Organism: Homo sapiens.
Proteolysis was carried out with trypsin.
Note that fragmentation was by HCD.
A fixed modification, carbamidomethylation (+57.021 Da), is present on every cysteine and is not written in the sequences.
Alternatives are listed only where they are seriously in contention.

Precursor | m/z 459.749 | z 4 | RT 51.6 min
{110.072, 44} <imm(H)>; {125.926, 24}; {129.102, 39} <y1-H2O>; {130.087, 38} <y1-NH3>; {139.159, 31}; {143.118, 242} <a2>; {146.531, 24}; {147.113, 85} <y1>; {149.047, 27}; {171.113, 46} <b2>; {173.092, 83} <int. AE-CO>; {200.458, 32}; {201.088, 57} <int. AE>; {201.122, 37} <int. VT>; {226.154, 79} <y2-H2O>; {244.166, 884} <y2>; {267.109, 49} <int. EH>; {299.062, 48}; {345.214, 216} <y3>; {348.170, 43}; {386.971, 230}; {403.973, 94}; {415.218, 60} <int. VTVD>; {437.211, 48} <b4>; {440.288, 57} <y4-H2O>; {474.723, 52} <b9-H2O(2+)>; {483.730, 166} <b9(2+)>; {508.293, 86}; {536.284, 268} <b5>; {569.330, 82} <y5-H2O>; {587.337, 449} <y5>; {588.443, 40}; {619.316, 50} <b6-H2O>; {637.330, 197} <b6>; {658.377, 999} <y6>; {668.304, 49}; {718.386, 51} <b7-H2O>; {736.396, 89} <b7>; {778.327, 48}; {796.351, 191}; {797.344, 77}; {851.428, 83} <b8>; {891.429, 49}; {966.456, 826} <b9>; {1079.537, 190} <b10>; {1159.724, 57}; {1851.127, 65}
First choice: GLEHVTVDDLVAEITPK
Certainty: almost certain
Molecular formula: C81H134N20O28
Matched intensity: 82%
Backbone bonds with an ion: 13 of 16
Protein match: Transcription and mRNA export factor ENY2 (ENY2, Q9NPA8)
Taxon: Homo sapiens